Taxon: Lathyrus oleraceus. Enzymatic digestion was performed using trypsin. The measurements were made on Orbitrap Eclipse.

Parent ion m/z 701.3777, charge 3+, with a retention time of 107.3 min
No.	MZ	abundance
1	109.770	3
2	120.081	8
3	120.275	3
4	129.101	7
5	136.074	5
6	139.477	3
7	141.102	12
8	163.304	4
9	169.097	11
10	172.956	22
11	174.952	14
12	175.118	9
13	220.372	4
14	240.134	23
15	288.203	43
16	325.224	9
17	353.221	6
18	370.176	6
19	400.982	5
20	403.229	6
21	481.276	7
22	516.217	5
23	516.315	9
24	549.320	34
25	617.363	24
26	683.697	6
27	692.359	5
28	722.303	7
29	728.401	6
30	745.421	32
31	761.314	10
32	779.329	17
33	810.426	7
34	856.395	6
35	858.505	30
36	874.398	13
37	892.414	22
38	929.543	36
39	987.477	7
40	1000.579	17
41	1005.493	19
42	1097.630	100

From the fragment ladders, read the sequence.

At charge 3+, a precursor m/z of 701.3777 gives a neutral mass of 2101.111 Da.

Series: y; read from: C-terminus; start: water plus a proton (19.018):
y1 175.118: +156.100 = R
y2 288.203: +113.085 = L/I
y3 403.229: +115.026 = D
y4 516.315: +113.086 = L/I
y5 617.363: +101.048 = T
y6 745.421: +128.058 = Q
y7 858.505: +113.084 = L/I
y8 929.543: +71.038 = A
y9 1000.579: +71.036 = A
y10 1097.630: +97.051 = P
From the last y ion up to MH+: 1004.49 = an open gap

b ions read from the N-terminal end; the starting point is a proton (1.007):
b? 722.303: +721.296 = an open gap
b? 779.329: +57.026 = G
b? 892.414: +113.085 = L/I
b? 1005.493: +113.079 = L/I

Putting the steps together: [721.296]GLLPAALQTLDLR. This is not a full sequence. Any L could be I.

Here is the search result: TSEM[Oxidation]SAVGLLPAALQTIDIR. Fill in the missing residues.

TSEM[Oxidation]SAV accounts for the 721.296 gap (calc. 721.295).
Calculated mass 2101.109 Da; observed 2101.111 Da.

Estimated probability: 99%
Fragment matches: [(175.118, "y1"), (288.203, "y2"), (403.229, "y3"), (516.315, "y4"), (617.363, "y5"), (745.421, "y6"), (858.505, "y7"), (929.543, "y8"), (1000.579, "y9"), (1097.630, "y10"), (549.320, "y10^2+"), (722.303, "b7"), (779.329, "b8"), (892.414, "b9"), (1005.493, "b10"), (728.401, "y6-NH3"), (761.314, "b8-H2O"), (874.398, "b9-H2O"), (987.477, "b10-H2O"), (141.102, "int(PA-CO)"), (169.097, "int(PA)"), (240.134, "int(PAA)"), (353.221, "int(LPAA)"), (481.276, "int(PAALQ)")]